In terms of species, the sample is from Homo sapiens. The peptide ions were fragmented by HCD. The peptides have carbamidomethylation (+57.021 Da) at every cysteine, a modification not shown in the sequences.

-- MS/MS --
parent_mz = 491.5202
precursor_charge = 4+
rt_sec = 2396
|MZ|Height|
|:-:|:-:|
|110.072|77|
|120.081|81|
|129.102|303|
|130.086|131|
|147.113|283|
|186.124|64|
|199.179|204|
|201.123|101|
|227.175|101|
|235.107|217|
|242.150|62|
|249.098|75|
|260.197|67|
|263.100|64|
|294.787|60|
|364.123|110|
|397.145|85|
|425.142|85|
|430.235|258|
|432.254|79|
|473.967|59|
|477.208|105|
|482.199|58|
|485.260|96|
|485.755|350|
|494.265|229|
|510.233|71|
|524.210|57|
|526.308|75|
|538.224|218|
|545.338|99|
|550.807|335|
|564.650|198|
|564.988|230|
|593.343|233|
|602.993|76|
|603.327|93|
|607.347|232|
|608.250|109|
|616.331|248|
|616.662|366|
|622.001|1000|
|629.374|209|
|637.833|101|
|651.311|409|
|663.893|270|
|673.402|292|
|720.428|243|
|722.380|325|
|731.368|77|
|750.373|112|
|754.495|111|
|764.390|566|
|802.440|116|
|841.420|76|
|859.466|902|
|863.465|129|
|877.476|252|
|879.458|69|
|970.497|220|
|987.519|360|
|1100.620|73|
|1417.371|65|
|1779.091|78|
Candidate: VGDDHLLLLQGEQLRRT
Confidence in the match: 90%
Modifications: none
Elemental formula: C84H143N27O27
Calculated monoisotopic mass: 1962.0647 Da
Backbone bonds with an ion: 13 of 16
Protein's organism: Homo sapiens
Neutral mass: 1962.052 Da
Order not shown by the fragments: L14-T17
Fragment ions:
m/z 110.072: H immonium
m/z 129.102: a2
m/z 199.179: int(LL-CO)
m/z 227.175: int(LL)
m/z 242.150: int(LQ)
m/z 430.235: y7 2+
m/z 485.260: y8-H2O 2+
m/z 485.755: y8-NH3 2+
m/z 494.265: y8 2+
m/z 524.210: b5
m/z 526.308: y13 3+
m/z 545.338: y4
m/z 550.807: y9 2+
m/z 564.650: y14 3+
m/z 564.988: y14 3+ isotope
m/z 602.993: y15 3+
m/z 603.327: y15 3+ isotope
m/z 607.347: y10 2+
m/z 622.001: y16 3+
m/z 663.893: y11 2+
m/z 673.402: y5
m/z 720.428: y12 2+
m/z 722.380: a7
m/z 750.373: b7
m/z 802.440: y6
m/z 859.466: y7
m/z 863.465: b8
m/z 970.497: y8-NH3
m/z 987.519: y8
m/z 1100.620: y9